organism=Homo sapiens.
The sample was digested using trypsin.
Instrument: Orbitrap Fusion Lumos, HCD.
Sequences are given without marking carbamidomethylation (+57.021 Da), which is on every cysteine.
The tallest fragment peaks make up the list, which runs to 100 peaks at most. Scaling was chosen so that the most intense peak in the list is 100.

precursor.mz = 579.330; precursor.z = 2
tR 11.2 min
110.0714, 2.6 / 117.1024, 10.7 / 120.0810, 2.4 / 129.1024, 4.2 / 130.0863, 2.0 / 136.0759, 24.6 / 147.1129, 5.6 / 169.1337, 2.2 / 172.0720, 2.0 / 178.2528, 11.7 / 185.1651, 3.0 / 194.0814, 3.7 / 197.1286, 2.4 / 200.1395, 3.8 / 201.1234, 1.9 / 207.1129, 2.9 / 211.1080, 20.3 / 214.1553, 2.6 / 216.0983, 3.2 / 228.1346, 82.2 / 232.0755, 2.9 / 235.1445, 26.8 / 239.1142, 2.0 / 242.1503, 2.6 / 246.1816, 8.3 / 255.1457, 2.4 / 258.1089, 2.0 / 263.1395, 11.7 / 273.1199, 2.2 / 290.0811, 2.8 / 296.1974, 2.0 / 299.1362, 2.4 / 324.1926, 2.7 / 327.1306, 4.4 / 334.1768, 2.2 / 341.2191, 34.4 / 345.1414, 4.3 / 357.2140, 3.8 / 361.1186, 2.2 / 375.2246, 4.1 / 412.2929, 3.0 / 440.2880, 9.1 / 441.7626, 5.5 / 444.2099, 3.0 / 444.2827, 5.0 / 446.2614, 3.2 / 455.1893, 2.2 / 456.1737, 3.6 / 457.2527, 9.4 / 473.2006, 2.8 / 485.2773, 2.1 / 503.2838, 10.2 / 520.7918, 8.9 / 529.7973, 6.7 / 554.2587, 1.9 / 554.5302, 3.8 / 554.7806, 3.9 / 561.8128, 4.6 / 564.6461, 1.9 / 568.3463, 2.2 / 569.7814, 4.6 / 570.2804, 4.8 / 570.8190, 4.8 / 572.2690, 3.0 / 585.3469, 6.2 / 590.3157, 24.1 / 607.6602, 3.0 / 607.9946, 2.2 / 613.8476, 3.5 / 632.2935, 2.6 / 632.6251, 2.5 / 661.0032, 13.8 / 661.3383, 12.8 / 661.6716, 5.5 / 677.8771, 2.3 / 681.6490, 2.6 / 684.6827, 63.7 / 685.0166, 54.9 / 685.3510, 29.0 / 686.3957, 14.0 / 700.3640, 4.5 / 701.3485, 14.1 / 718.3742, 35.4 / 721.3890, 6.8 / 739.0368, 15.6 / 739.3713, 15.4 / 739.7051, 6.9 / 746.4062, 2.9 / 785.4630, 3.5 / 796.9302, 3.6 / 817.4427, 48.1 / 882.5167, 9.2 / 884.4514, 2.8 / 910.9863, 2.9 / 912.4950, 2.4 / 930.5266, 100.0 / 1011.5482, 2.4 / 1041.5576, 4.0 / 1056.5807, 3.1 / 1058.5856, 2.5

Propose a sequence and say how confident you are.
VQLVQSGAEVK, almost certain

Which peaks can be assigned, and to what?
y1-H2O+: 129.1024
y1-NH3+: 130.0863
y1+: 147.1129
a2+: 200.1395
b2-NH3+: 211.1080
internal QL-CO: 214.1553
internal QS: 216.0983
b2+: 228.1346
internal QL: 242.1503
y2+: 246.1816
internal GAE: 258.1089
internal QSG: 273.1199
b3-NH3+: 324.1926
b3+: 341.2191
internal SGAE: 345.1414
y3-H2O+: 357.2140
y3+: 375.2246
a4+: 412.2929
b4+: 440.2880
y4+: 446.2614
y9-NH3++: 457.2527
y5-H2O+: 485.2773
y5+: 503.2838
y10-H2O++: 520.7918
y10++: 529.7973
b5+: 568.3463
parent-NH3++: 570.8190
y6+: 590.3157
y7-H2O+: 700.3640
y7-NH3+: 701.3485
y7+: 718.3742
y8+: 817.4427
y9+: 930.5266
b10+: 1011.5482
y10-NH3+: 1041.5576
y10+: 1058.5856

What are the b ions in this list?
b2, b3, b4, b5 and b10.

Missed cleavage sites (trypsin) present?
Zero.

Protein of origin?
Immunoglobulin heavy variable 5-10-1 (IGHV5-10-1, A0A0J9YXX1), residues 21 to 31 (other genes whose proteins hold it: 10).

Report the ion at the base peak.
The peak at m/z 930.5266 is y9+: the last 9 residues (LVQSGAEVK), charge 1+.